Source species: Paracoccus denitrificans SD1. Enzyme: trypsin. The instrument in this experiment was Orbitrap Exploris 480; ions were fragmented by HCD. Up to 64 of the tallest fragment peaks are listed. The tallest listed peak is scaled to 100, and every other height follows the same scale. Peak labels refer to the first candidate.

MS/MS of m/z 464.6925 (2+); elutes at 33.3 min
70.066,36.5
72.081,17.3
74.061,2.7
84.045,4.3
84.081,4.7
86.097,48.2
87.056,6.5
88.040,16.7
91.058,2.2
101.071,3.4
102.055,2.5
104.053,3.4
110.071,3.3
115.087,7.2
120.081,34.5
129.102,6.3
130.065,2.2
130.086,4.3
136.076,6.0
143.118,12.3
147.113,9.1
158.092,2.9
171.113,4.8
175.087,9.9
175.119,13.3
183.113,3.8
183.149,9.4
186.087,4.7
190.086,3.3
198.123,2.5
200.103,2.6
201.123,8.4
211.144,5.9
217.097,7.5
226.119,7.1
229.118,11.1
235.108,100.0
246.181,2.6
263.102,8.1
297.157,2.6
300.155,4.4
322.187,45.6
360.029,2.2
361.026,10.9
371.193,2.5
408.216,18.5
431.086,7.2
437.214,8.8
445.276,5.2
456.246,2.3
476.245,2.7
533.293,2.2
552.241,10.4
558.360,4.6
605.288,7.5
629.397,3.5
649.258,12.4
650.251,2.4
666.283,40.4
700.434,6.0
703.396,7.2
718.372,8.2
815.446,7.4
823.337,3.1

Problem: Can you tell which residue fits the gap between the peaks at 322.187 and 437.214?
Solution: The distance between the peaks is 115.027, which fits the residue mass of aspartate (D), 115.027.

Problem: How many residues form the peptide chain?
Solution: 7 residues in total.

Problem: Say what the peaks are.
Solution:
y1: 175.12
y2: 322.19
y3: 437.21
y4: 552.24
y5: 666.28
b2: 263.10
y1-17: 158.09
y5-17: 649.26
a1: 88.04
a2: 235.11
immonium N: 87.06
immonium F: 120.08

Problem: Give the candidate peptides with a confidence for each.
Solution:
- DFNDDFR (0.99)
Likely co-fragmented peptide: LDAAIAQVK, charge 2, m/z 464.78; its peaks: y1 147.11, b2 229.12, y2 246.18, b3 300.16, b4 371.19, y4 445.28, y5 558.36, y6 629.40, y7 700.43